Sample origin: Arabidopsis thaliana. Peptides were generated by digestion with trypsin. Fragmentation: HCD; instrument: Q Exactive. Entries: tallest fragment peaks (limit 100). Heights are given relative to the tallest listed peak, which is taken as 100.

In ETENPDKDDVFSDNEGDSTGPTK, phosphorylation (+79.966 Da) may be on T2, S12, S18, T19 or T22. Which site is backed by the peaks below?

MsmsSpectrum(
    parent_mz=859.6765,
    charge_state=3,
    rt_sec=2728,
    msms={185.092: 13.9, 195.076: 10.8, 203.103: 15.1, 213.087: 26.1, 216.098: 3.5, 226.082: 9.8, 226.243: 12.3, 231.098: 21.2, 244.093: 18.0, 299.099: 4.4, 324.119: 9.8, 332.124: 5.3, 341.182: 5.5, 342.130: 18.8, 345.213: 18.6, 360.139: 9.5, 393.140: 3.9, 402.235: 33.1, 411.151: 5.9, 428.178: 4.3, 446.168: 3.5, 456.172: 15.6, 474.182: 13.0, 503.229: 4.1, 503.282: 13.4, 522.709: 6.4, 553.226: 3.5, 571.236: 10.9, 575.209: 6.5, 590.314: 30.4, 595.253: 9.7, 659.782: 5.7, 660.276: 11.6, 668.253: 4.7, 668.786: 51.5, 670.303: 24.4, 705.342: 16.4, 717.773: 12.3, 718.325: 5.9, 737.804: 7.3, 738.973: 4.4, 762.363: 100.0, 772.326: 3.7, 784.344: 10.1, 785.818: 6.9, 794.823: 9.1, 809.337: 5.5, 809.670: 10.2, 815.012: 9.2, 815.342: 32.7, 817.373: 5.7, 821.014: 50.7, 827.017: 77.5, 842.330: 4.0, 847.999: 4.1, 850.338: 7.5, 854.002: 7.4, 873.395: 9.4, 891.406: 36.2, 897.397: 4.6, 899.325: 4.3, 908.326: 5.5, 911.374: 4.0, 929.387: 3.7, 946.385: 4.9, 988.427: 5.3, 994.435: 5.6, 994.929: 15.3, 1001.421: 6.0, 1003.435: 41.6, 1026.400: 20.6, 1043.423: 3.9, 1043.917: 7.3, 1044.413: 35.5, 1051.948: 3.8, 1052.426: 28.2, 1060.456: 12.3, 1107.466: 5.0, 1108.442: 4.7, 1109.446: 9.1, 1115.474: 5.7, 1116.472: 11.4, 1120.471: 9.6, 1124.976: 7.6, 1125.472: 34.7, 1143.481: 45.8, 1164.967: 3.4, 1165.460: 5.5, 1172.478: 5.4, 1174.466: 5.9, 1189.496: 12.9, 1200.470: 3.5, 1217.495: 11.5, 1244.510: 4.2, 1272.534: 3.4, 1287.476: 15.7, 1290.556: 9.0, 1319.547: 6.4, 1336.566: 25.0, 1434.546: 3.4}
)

The site turns out to be S12: ETENPDKDDVFS[Phospho]DNEGDSTGPTK. The evidence from y(6) at 590.314, y(8) at 762.363 and y(9) at 891.406 fits S12 and not S18. y(6) at 590.314, y(8) at 762.363 and y(9) at 891.406 can be matched with the modification on S12, but not with it on T19. With the modification on S12 there is a fit to b(9) at 1044.413, y(19)++ at 1052.426 and b(10) at 1143.481; with it on T2 there is not.

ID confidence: near certain, 99%
Fragment matches:
m/z 345.21: y(3)
m/z 402.24: y(4)
m/z 503.28: y(5)
m/z 590.31: y(6)
m/z 705.34: y(7)
m/z 762.36: y(8)
m/z 891.41: y(9)
m/z 503.23: y(10)++
m/z 1120.47: y(11)
m/z 1287.48: y(12)
m/z 1434.55: y(13)
m/z 717.77: y(13)++
m/z 946.39: y(17)++
m/z 1052.43: y(19)++
m/z 1109.45: y(20)++
m/z 231.10: b(2)
m/z 360.14: b(3)
m/z 474.18: b(4)
m/z 571.24: b(5)
m/z 929.39: b(8)
m/z 1044.41: b(9)
m/z 522.71: b(9)++
m/z 1143.48: b(10)
m/z 1290.56: b(11)
m/z 908.33: b(15)++
m/z 873.40: y(9)-H2O
m/z 988.43: y(10)-NH3
m/z 1189.50: y(12)-H3PO4
m/z 595.25: y(12)-H3PO4++
m/z 1336.57: y(13)-H3PO4
m/z 668.79: y(13)-H3PO4++
m/z 718.33: y(14)-H3PO4++
m/z 897.40: y(17)-H3PO4++
m/z 1003.44: y(19)-H3PO4++
m/z 1043.42: y(19)-H2O++
m/z 1043.92: y(19)-NH3++
m/z 1060.46: y(20)-H3PO4++
m/z 1124.98: y(21)-H3PO4++
m/z 1164.97: y(21)-H2O++
m/z 1165.46: y(21)-NH3++
m/z 213.09: b(2)-H2O
m/z 342.13: b(3)-H2O
m/z 456.17: b(4)-H2O
m/z 553.23: b(5)-H2O
m/z 668.25: b(6)-H2O
m/z 911.37: b(8)-H2O
m/z 1026.40: b(9)-H2O
m/z 1125.47: b(10)-H2O
m/z 1272.53: b(11)-H2O
m/z 737.80: b(13)-H3PO4++
m/z 794.82: b(14)-H3PO4++
m/z 899.33: b(15)-H2O++
m/z 203.10: a(2)
m/z 827.02: p-H3PO4+++
m/z 854.00: p-NH3+++
m/z 216.10: int EN-CO
m/z 226.08: int EN-H2O
m/z 244.09: int EN
m/z 341.18: int PDK
m/z 670.30: int PDKDDV